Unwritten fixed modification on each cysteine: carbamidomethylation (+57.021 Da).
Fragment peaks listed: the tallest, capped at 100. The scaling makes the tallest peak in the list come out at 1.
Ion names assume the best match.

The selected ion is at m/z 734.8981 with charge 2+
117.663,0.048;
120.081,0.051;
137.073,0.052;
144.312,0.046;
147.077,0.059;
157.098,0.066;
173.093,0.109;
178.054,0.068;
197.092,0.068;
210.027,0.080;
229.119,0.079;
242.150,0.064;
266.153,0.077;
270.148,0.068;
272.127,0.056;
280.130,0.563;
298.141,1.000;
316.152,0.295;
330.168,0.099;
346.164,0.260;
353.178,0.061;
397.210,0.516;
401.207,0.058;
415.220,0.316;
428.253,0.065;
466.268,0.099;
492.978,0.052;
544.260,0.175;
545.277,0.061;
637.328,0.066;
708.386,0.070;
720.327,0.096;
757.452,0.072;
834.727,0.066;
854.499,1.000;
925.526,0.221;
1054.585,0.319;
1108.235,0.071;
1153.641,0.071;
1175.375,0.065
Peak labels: y(7) at 757.452, y(8) at 854.499, y(9) at 925.526, y(10) at 1054.585, y(11) at 1153.641, b(3) at 316.152, b(4) at 415.220, b(5) at 544.260, b(2)-H2O at 197.092, b(3)-H2O at 298.141, b(4)-H2O at 397.210, int AT at 173.093, int VE at 229.119, int PAT at 270.148, int TVE at 330.168, int PPATV at 466.268
Top candidate: (ac)-ATTVEAPPATVIEK (fairly high)
Mods: acetylation on the N-terminus
Formula: C65H109N15O23
Monoisotopic mass: 1467.7821 Da
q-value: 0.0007
Measured neutral mass: 1467.782 Da
Stretches of unproven order: A1-T3, P8-K14

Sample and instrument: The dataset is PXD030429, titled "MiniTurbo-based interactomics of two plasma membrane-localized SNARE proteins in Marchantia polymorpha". Organism(s): Marchantia polymorpha. Cleavage enzyme: trypsin. Mass spectrometer: Q Exactive. Fragmentation method: HCD.